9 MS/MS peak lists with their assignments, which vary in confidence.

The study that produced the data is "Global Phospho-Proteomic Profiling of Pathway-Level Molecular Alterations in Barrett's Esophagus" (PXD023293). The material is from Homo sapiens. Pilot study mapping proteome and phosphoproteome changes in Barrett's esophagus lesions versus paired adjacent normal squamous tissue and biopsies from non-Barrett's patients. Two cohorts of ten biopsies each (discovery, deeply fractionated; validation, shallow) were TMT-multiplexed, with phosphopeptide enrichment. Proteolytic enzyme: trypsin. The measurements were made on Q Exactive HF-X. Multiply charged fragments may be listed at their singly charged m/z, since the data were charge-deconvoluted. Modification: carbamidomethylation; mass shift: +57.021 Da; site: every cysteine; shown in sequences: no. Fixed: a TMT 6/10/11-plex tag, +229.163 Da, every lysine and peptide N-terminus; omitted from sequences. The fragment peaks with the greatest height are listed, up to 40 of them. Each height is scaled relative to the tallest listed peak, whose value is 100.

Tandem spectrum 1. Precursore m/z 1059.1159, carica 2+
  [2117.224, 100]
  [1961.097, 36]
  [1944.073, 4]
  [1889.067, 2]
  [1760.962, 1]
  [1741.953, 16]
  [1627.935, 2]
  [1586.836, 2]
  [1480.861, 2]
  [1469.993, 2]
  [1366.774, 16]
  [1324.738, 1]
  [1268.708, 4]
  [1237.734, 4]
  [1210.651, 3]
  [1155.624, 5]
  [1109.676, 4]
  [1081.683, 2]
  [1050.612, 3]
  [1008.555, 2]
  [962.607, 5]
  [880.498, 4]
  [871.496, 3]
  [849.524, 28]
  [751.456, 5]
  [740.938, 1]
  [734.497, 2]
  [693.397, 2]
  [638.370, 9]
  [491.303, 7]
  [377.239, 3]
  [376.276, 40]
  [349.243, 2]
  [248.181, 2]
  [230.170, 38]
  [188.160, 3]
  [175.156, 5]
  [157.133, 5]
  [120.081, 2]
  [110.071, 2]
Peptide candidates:
1. FKDIFQEIFDK, 0.99
Mods: only the fixed ones
Calculated monoisotopic mass: 2116.2177 Da
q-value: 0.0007
Protein's organism: Homo sapiens
Ion assignments:
* 2117.224 = precursor
* 376.276 = y1
* 230.170 = cleaved tag
* 849.524 = b3
* 1741.953 = b10
* 1366.774 = b7
* 638.370 = y3
* 491.303 = y2
* 1155.624 = y7
* 751.456 = y4
* 962.607 = b4
* 1237.734 = b6
* 1268.708 = y8
* 880.498 = y5
* 1109.676 = b5
* 1050.612 = precursor-NH3^2
* 377.239 = b1
* 734.497 = b2
* 1081.683 = a5
* 1008.555 = y6
* 349.243 = a1
* 120.081 = immonium F

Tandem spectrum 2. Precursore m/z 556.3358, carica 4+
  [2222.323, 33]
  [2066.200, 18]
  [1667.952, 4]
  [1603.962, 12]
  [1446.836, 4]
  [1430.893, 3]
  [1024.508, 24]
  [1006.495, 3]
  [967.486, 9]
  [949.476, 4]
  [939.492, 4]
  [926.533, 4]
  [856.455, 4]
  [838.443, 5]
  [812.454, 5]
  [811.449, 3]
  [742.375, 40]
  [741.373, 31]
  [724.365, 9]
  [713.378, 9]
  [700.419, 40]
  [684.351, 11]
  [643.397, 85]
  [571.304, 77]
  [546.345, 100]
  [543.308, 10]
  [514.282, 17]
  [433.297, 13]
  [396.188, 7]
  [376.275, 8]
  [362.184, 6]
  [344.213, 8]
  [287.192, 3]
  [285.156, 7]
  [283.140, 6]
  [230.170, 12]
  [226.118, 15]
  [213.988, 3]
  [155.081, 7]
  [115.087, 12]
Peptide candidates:
1. TSSPGGKKPPPTPQR, 0.60
Ion assignments:
* 2222.323 = precursor
* 1603.962 = y11-NH3
* 230.170 = cleaved tag
* 1430.893 = b8

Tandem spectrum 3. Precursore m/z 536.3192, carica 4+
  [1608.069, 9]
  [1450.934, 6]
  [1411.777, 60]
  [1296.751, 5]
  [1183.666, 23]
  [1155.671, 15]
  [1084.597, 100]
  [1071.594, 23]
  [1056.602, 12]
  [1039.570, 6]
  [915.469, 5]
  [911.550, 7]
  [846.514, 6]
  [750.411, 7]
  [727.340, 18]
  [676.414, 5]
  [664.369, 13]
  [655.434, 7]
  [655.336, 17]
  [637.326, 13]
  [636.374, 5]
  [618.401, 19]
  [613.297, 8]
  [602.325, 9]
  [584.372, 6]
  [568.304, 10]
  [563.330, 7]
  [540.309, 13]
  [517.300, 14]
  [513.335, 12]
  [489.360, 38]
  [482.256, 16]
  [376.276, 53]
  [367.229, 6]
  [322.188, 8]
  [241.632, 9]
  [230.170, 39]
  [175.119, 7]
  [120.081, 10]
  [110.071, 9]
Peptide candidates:
1. HDMNKVLDLELK, 0.99
Mods: only the fixed ones
Calculated monoisotopic mass: 2141.2487 Da
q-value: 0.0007
Protein's organism: Homo sapiens
Ion assignments:
* 1084.597 = b5
* 1411.777 = b8
* 376.276 = y1
* 230.170 = cleaved tag
* 489.360 = y2
* 1183.666 = b6
* 618.401 = y3
* 727.340 = b4
* 482.256 = b2
* 1155.671 = a6
* 1056.602 = a5
* 110.071 = immonium H
* 241.632 = b2^2
* 613.297 = b3
* 846.514 = y5
* 367.229 = b1
* 1296.751 = b7

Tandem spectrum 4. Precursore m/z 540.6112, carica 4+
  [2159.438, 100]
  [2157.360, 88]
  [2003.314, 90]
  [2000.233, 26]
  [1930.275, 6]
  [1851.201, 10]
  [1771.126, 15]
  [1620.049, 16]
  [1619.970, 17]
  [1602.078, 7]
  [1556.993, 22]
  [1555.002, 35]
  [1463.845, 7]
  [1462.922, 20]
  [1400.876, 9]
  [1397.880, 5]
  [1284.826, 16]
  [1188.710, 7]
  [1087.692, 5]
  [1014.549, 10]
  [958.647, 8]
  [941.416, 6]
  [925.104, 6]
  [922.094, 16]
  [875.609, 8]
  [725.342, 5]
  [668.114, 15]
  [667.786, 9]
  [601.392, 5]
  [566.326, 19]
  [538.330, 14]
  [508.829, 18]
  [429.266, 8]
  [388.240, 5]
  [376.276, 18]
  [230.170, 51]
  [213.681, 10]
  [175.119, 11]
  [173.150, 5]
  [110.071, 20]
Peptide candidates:
1. AKGKPDAAKK, 0.90
Mods: only the fixed ones
Calculated monoisotopic mass: 2158.4176 Da
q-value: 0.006
Protein's organism: Homo sapiens
Ion assignments:
* 2159.438 = precursor
* 230.170 = cleaved tag
* 376.276 = y1
* 1284.826 = b6
* 875.609 = y4
* 1087.692 = y6

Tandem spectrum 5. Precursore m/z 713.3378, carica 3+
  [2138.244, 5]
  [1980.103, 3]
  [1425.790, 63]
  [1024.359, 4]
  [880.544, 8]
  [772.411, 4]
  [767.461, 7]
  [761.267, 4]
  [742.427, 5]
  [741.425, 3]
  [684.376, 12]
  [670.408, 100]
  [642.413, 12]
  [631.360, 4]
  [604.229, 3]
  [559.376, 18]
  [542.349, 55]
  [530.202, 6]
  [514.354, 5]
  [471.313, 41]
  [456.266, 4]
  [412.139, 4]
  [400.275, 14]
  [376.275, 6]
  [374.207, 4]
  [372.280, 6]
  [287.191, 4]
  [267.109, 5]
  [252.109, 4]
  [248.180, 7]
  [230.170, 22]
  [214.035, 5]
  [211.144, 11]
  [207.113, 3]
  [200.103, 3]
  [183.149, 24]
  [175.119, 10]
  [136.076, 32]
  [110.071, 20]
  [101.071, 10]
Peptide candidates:
1. GIAAQPLYAGYCNHENM, 0.99
Mods: only the fixed ones
Calculated monoisotopic mass: 2136.9924 Da
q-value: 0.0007
Protein's organism: Homo sapiens
Ion assignments:
* 670.408 = b5
* 542.349 = b4
* 471.313 = b3
* 136.076 = immonium Y
* 183.149 = int(PL-CO)
* 230.170 = cleaved tag
* 110.071 = immonium H
* 400.275 = b2
* 642.413 = a5
* 211.144 = int(PL)
* 101.071 = immonium Q
* 880.544 = b7
* 767.461 = b6
* 530.202 = y4
* 372.280 = a2
* 514.354 = a4
* 267.109 = int(HE)
* 412.139 = int(CNH)
* 252.109 = int(NH)
* 1024.359 = y8
* 374.207 = int(PLY)
* 287.191 = b1
* 200.103 = int(AQ)

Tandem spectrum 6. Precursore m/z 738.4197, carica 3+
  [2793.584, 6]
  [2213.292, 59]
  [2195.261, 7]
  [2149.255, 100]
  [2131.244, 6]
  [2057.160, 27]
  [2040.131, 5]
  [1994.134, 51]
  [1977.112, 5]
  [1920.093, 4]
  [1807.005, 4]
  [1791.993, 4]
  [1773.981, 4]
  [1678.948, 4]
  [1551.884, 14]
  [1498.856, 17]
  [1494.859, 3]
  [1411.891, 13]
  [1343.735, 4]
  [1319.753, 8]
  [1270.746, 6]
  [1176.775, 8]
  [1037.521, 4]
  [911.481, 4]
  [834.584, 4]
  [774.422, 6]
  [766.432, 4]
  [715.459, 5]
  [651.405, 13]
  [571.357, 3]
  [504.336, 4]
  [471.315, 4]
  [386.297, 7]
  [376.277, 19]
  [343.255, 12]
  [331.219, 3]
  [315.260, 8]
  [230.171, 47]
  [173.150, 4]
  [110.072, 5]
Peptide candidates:
1. LQTM[Oxidation]KEELDFQK, 0.90
Mods: oxidation on M4
Calculated monoisotopic mass: 2212.2382 Da
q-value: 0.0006
Protein's organism: Homo sapiens
Ion assignments:
* 230.171 = cleaved tag
* 376.277 = y1
* 1498.856 = b9-CH4SO
* 651.405 = y3
* 343.255 = b1
* 315.260 = a1
* 1270.746 = b7-CH4SO
* 766.432 = y4
* 1807.005 = y11-CH4SO
* 471.315 = b2
* 1678.948 = y10-CH4SO
* 504.336 = y2
* 1773.981 = b11-CH4SO
* 1494.859 = y8

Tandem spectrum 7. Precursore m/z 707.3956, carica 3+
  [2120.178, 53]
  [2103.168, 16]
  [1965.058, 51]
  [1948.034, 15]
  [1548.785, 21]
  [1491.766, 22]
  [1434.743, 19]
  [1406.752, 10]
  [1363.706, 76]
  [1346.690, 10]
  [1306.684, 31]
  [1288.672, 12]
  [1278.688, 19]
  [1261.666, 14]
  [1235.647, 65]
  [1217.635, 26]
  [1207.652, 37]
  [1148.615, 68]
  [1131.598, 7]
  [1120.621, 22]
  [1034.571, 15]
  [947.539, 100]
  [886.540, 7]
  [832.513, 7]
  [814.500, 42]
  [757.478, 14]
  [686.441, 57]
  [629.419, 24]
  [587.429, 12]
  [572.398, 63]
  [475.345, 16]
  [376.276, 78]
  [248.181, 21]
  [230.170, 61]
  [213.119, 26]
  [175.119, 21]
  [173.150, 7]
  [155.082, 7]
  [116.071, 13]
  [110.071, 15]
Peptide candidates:
1. KMNDSNSAGAGGPVK, 0.99
Mods: only the fixed ones
Calculated monoisotopic mass: 2119.1664 Da
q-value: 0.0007
Protein's organism: Homo sapiens
Ion assignments:
* 947.539 = b4
* 376.276 = y1
* 1363.706 = b9
* 1148.615 = b6
* 1235.647 = b7
* 572.398 = y3
* 230.170 = cleaved tag
* 686.441 = y5
* 2120.178 = precursor
* 814.500 = y7
* 1207.652 = a7
* 1306.684 = b8
* 1217.635 = b7-H2O
* 629.419 = y4
* 1491.766 = b11
* 1120.621 = a6
* 1548.785 = b12
* 1278.688 = a8
* 1434.743 = b10
* 475.345 = y2
* 1034.571 = b5
* 757.478 = y6
* 1288.672 = y12
* 587.429 = b1
* 1406.752 = a10
* 1346.690 = b9-NH3
* 1131.598 = b6-NH3
* 832.513 = b3
* 155.082 = int(GP)

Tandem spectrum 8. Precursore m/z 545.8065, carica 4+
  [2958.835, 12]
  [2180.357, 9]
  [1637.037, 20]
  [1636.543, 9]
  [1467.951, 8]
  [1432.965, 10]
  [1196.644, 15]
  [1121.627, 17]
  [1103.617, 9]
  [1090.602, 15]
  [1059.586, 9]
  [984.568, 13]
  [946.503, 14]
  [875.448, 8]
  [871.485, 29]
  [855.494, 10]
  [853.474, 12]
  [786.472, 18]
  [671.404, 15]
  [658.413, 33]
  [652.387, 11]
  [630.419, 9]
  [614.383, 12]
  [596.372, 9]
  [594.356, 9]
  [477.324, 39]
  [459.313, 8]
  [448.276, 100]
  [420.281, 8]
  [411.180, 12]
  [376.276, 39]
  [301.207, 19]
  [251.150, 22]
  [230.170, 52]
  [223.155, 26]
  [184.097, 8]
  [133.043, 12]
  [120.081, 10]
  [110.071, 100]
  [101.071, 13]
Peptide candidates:
1. AFPLQCIHIAEGHTK, 0.99
Mods: only the fixed ones
Calculated monoisotopic mass: 2179.1978 Da
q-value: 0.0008
Protein's organism: Homo sapiens
Ion assignments:
* 110.071 = immonium H
* 448.276 = b2
* 230.170 = cleaved tag
* 477.324 = y2
* 376.276 = y1
* 658.413 = b4
* 871.485 = y6
* 223.155 = int(IH-CO)
* 251.150 = int(IH)
* 301.207 = b1
* 786.472 = b5
* 1121.627 = y8
* 1090.602 = precursor^2
* 1196.644 = b8
* 671.404 = y4
* 946.503 = b6
* 101.071 = immonium Q
* 984.568 = y7
* 133.043 = immonium C(cam)
* 411.180 = int(CIH)
* 614.383 = y3
* 853.474 = y6-H2O
* 120.081 = immonium F
* 596.372 = y3-H2O
* 1103.617 = y8-H2O
* 1059.586 = b7
* 630.419 = a4
* 420.281 = a2
* 459.313 = y2-H2O

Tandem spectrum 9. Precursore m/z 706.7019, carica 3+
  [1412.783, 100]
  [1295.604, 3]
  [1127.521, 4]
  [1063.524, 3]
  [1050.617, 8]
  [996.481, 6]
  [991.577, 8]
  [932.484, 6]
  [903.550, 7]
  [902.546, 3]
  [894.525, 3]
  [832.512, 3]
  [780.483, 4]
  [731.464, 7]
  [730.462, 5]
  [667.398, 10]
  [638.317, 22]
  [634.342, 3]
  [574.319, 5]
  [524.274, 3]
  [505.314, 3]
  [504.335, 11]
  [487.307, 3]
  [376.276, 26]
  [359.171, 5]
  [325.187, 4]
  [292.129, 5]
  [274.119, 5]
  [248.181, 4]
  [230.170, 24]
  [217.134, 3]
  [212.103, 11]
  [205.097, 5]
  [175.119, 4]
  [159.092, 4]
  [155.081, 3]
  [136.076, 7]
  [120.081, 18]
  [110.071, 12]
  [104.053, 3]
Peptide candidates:
1. FM[Oxidation]NPFNMPNLYQK, 0.99
Mods: oxidation on M2
Calculated monoisotopic mass: 2117.0844 Da
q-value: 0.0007
Protein's organism: Homo sapiens
Ion assignments:
* 376.276 = y1
* 230.170 = cleaved tag
* 638.317 = b3
* 120.081 = immonium F
* 504.335 = y2
* 667.398 = y3
* 991.577 = y6
* 136.076 = immonium Y
* 996.481 = b6
* 932.484 = b6-CH4SO
* 359.171 = int(NPF)
* 574.319 = b3-CH4SO
* 325.187 = int(PNL)
* 1127.521 = b7
* 780.483 = y4
* 524.274 = b2
* 487.307 = y2-NH3
* 104.053 = immonium M
* 894.525 = y5
* 1063.524 = b7-CH4SO